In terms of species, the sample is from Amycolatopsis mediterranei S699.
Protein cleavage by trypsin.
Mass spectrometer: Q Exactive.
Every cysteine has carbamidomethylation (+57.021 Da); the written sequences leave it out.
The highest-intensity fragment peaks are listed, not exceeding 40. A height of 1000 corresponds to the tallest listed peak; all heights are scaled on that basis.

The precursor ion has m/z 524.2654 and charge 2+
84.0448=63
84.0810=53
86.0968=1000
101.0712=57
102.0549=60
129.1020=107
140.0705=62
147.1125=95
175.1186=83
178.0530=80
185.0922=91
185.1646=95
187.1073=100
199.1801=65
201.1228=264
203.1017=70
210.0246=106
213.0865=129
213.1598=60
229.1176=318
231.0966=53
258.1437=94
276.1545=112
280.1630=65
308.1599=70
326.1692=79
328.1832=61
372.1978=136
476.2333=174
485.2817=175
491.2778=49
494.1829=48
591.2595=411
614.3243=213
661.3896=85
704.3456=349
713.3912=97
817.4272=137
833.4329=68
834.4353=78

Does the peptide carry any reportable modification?
No, none.

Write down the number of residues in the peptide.
The peptide has 9 residues.

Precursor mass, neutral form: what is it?
In daltons, 1046.516, from (m/z − 1.00728) × 2.

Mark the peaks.
84.0448 immonium E-H2O, 84.0810 immonium K-NH3, 86.0968 immonium L/I, 102.0549 a1, 129.1020 y1-H2O, 147.1125 y1, 201.1228 int LD-CO, 203.1017 a2, 213.0865 b2-H2O, 229.1176 int LD, 231.0966 b2, 258.1437 y2-H2O, 276.1545 y2, 326.1692 b3-H2O, 476.2333 y4, 591.2595 y5, 704.3456 y6, 817.4272 y7

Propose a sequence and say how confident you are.
ETLLDAEEK (confidence 99%)

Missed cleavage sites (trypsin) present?
No.

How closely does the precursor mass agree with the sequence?
theoretical_mz=524.2639; error=+2.9 ppm.